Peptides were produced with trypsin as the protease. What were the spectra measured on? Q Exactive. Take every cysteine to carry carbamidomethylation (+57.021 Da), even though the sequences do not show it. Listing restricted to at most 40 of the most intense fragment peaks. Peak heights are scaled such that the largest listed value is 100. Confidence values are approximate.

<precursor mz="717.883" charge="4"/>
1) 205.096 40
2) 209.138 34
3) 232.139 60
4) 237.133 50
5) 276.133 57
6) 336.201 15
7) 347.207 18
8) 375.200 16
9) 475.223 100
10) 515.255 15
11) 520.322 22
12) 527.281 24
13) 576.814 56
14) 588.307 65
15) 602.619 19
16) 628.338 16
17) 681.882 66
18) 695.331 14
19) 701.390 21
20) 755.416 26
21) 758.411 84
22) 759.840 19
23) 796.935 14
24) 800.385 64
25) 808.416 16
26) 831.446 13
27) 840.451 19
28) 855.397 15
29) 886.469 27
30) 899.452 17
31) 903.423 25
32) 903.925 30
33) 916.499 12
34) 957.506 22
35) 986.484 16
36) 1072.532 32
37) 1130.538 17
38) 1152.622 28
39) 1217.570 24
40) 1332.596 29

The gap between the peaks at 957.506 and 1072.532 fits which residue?
The two peaks differ by 115.026; this matches aspartate (D), residue mass 115.027.

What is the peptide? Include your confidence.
{"HVVLAPNGHQVPLFTSVDAQGLLGADGR": "98%"}

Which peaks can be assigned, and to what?
y2 = 232.139 | y5 = 475.223 | y6 = 588.307 | y7 = 701.390 | y8 = 758.411 | y9 = 886.469 | y10 = 957.506 | y11 = 1072.532 | b2 = 237.133 | b3 = 336.201 | b5 = 520.322 | b10 2+ = 527.281 | b11 = 1152.622 | b11 2+ = 576.814 | b13 2+ = 681.882 | b14 2+ = 755.416 | b15-H2O 2+ = 796.935 | b16-H2O 2+ = 840.451 | a2 = 209.138
Probable co-eluting peptide: FGAVFLWDSGSSVGDLSGHSK (3+), giving b2 = 205.096 | b3 = 276.133 | b4 = 375.200 | y5 = 515.255 | y6 = 628.338 | y8 = 800.385 | y9 = 899.452 | y10 = 986.484 | y12 = 1130.538 | y13 = 1217.570 | y14 = 1332.596